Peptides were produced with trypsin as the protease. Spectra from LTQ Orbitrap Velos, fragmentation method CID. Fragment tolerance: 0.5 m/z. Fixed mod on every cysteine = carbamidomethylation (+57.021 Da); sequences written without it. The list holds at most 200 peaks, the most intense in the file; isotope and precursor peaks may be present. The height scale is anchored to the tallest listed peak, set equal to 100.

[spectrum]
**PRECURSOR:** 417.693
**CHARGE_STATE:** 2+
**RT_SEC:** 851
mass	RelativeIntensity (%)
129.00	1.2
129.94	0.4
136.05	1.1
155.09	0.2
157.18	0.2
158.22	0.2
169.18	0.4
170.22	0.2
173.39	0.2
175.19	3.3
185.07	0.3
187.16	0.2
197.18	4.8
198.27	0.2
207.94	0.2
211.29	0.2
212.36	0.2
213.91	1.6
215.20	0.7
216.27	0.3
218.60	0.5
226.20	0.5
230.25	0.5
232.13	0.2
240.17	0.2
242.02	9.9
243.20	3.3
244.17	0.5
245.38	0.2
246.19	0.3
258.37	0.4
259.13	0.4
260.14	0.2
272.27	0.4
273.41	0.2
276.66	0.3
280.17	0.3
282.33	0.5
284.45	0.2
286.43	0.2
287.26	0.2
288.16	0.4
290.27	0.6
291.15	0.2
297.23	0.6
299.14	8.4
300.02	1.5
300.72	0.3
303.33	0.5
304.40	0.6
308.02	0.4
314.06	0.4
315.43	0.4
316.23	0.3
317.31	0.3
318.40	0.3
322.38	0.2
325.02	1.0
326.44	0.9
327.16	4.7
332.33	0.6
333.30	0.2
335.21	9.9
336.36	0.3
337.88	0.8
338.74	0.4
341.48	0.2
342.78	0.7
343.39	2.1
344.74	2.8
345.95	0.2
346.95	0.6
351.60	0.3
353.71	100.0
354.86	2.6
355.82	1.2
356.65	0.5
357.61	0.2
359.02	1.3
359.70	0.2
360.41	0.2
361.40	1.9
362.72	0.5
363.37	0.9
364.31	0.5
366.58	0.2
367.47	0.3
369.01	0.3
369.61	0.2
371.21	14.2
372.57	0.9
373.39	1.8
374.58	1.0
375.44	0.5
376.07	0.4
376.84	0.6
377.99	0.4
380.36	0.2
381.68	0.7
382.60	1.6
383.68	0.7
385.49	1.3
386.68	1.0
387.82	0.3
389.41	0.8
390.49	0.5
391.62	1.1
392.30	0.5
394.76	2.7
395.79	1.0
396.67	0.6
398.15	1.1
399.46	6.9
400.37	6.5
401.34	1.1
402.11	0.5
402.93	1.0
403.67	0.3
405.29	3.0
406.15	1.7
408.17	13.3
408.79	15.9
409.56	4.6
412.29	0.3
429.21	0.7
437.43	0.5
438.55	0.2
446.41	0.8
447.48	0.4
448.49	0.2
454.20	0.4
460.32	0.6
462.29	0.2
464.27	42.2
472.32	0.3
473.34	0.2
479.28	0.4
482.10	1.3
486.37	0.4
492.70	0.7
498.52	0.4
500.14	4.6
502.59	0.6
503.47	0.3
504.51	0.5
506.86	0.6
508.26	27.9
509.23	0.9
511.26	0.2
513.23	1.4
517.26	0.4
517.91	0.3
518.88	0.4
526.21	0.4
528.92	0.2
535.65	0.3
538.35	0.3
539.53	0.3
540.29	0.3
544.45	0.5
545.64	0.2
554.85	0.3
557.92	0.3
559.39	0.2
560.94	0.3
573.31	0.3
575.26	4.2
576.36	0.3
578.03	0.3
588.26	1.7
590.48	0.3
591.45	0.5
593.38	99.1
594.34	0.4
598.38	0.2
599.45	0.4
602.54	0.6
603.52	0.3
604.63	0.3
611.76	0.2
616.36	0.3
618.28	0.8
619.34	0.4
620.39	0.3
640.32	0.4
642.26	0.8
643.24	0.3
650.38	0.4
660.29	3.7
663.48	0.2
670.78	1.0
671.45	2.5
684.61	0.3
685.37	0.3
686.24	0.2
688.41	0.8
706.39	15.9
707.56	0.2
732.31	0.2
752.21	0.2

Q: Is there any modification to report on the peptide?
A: No, there is none to report.

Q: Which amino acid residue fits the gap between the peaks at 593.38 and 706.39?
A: gap=113.01; residue=leucine or isoleucine (L/I); residue mass=113.08

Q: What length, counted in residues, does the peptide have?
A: Number of residues: 7.

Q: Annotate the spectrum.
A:
ion	m/z
y1 +R	175.19
y2 +C	335.21
y3 +E	464.27
y4 +E	593.38
y5 +I	706.39
y5^2	353.71
b3 +GAI	242.02
b4 +E	371.21
b6 +EC	660.29
y4-H2O	575.26
y5-H2O^2	344.74
parent-H2O^2	408.79
y4-H2O+i	576.36
y4+i	594.34
y5+i	707.56

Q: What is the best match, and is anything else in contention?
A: GAIEECR [99%]

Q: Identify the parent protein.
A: ubiquitinyl hydrolase 1 (BN1708_000684, A0A0G4LXS9), residues 230 to 236; it is shared, with other genes numbering 4.

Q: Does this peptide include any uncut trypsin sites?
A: None present.

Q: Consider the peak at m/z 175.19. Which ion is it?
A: Peak at m/z 175.19, assigned y1: the last residue (R), charge 1+.